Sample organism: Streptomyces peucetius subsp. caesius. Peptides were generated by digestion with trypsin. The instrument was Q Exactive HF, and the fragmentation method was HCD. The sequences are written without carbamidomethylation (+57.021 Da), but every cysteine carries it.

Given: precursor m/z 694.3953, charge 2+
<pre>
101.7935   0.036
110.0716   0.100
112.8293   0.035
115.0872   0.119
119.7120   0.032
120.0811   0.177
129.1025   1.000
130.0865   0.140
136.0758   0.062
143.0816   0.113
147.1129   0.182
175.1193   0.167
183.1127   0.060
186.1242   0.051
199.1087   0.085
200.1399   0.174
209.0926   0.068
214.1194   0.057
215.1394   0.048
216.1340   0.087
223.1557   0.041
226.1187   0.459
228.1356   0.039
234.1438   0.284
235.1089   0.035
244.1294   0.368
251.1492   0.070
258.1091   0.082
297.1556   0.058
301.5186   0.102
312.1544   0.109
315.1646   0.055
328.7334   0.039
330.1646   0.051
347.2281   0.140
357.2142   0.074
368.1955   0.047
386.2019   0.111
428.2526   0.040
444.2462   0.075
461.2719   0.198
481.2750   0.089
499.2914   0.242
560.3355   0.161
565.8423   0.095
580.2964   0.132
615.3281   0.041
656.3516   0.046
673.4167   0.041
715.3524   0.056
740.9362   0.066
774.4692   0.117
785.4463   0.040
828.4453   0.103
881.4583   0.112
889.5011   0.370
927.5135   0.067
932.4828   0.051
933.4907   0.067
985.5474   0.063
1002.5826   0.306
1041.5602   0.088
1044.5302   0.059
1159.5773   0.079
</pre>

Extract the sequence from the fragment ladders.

Precursor neutral mass is 1386.776 Da (m/z 694.3953, charge state 2+).

Start at 19.018 (water plus a proton) and follow the y series from the C-terminus:
y1 147.1129: +128.0951 = K
y2 234.1438: +87.0309 = S
y3 347.2281: +113.0843 = L/I
y4 461.2719: +114.0438 = N
y5 560.3355: +99.0636 = V
y6 673.4167: +113.0812 = L/I
y7 774.4692: +101.0525 = T
y8 889.5011: +115.0319 = D
y9 1002.5826: +113.0815 = L/I
Step from the final y ion to the whole peptide (MH+): 385.20 = a gap of unknown composition

b series, reading in from the N-terminus, initial value a proton (1.007):
b2 143.0816: +142.0743 = a gap consistent with A + A
b3 258.1091: +115.0275 = D
b4 386.2019: +128.0928 = K
b5 499.2914: +113.0895 = L/I
b7 715.3524: +216.0610 = possibly D + T, or E + S
b8 828.4453: +113.0929 = L/I
b9 927.5135: +99.0682 = V
b10 1041.5602: +114.0467 = N
Last b -> MH+ - H2O (whole peptide): 328.21 = a gap of unknown composition

These singly charged ions give only part of the sequence: <gap 142.0743>DKLDTLVNLSK. L is written for L/I.

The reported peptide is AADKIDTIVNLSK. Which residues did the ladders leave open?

The gap of 142.0743 is AA, calculated 142.074.
Total: 1386.772 Da calculated, 1386.776 Da from the precursor.

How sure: 99%
Explained peaks: y1-18 129.1025; y8 889.5011; int. DK 244.1294; y9 1002.5826; y2 234.1438; b5 499.2914; y4 461.2719; y1 147.1129; int. NL-28 200.1399; y5 560.3355; y1-17 130.0865; y3 347.2281; a2 115.0872; y7 774.4692; b2 143.0816; b4 386.2019; int. IDT-18 312.1544; b8 828.4453; y10^2+ 565.8423; b5-18 481.2750; b10 1041.5602; y2-18 216.1340; b3 258.1091; y4-17 444.2462; int. DKI 357.2142; b9 927.5135; y9-17 985.5474; int. VN 214.1194; b7 715.3524; int. ADK 315.1646; int. VN-28 186.1242; int. IDT 330.1646; int. TI 215.1394; b4-18 368.1955; y6 673.4167; int. ADKI 428.2526; int. NL 228.1356